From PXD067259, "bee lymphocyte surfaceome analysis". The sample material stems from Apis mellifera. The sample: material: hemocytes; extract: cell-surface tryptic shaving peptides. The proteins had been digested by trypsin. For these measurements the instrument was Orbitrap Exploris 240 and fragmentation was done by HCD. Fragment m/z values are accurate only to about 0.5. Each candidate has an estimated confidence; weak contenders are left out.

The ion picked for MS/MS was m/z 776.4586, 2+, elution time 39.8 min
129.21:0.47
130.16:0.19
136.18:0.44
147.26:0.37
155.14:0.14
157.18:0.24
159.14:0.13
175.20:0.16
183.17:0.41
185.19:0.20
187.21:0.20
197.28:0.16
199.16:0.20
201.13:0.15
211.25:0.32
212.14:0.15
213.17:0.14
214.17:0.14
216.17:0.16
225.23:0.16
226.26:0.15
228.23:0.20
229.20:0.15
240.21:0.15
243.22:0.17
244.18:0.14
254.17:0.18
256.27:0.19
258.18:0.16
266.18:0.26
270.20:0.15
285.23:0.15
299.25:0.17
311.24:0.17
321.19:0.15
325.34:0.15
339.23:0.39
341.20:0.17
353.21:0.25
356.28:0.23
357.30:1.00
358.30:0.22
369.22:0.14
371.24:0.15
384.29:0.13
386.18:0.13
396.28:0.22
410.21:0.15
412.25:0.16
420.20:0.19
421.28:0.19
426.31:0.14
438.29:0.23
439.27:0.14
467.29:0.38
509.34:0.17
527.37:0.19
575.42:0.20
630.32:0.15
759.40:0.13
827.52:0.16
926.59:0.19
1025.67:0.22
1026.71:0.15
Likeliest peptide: GVVGTIVVNGEGIPIK - 99%
Mass error: -0.4 ppm
Explained intensity: 34%
Bonds covered: 6 of 15
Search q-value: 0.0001
Taxon: Apis mellifera
Fragment ions: a2 = 129.21, y1 = 147.26, b2 = 157.18, a3 = 228.23, y2-NH3 = 243.22, b3 = 256.27, a4 = 285.23, y3-H2O = 339.23, y3 = 357.30, y3 M+1 = 358.30, b5-H2O = 396.28, b6-H2O = 509.34, y5 or b6 = 527.37, y8 = 827.52, y9 = 926.59, y10 or b11 = 1025.67